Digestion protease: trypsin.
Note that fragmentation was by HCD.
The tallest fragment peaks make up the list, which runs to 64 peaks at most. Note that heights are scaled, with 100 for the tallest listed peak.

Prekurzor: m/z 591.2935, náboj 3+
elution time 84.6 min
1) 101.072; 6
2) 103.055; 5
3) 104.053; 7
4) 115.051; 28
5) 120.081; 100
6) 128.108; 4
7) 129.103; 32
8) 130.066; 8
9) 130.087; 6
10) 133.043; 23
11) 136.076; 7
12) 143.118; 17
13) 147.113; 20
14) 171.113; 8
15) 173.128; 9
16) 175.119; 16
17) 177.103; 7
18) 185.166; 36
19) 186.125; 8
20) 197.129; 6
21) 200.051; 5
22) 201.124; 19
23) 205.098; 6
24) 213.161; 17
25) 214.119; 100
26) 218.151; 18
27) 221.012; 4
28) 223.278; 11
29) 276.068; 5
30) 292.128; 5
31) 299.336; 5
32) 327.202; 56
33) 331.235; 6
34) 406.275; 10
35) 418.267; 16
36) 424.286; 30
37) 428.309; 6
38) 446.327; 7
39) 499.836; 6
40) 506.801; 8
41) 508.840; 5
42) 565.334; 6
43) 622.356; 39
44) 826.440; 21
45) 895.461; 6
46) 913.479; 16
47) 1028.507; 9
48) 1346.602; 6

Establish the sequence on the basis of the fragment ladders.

In neutral form, the 3+ precursor at m/z 591.2935 has a mass of 1770.859 Da.

y ions: C-terminus first, starting mass water plus a proton (19.018):
y1 147.113: +128.095 = K
y2 218.151: +71.038 = A
y3 331.235: +113.084 = L/I
y4 418.267: +87.032 = S
y5 565.334: +147.067 = F
y6 622.356: +57.022 = G
y8 826.440: +204.084 = tentatively F + G, order unknown
y9 913.479: +87.039 = S
y10 1028.507: +115.028 = D
y? 1346.602: +318.095 = an unread stretch
From the end of the y ladder to the whole peptide (MH+): 425.26 = an unread stretch

b ladder (N-terminus first), start = proton (1.007):
b? 115.051: +114.044 = a gap consistent with N, or G + G
b? 214.119: +99.068 = V
b? 327.202: +113.083 = L/I

From b 327.202, y 1346.602 and the neutral mass: 99.07 = V

That gives <114.044>VLV<318.095>DS<204.084>GFSLAK; these steps do not settle the rest. L is written for L/I.

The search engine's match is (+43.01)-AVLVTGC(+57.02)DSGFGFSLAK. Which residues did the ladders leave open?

114.044 = (+43.01)-A (calculated 114.043)
318.095 = TGC(+57.02) (calculated 318.100)
204.084 = GF (calculated 204.090)
Total: 1770.861 Da calculated, 1770.859 Da from the precursor.

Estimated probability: 99%
Fragment matches: b1 = 115.051; immonium F = 120.081; y1-18 = 129.103; y1-17 = 130.087; immonium C(cam) = 133.043; y1 = 147.113; GF-28 internal = 177.103; VL-28 internal = 185.166; a2 = 186.125; y2-17 = 201.124; GF internal = 205.098; VL internal = 213.161; b2 = 214.119; y2 = 218.151; SGF internal = 292.128; b3 = 327.202; y3 = 331.235; y4 = 418.267; y5 = 565.334; y6 = 622.356; y8 = 826.440; y9-18 = 895.461; y9 = 913.479; y10 = 1028.507; y13 = 1346.602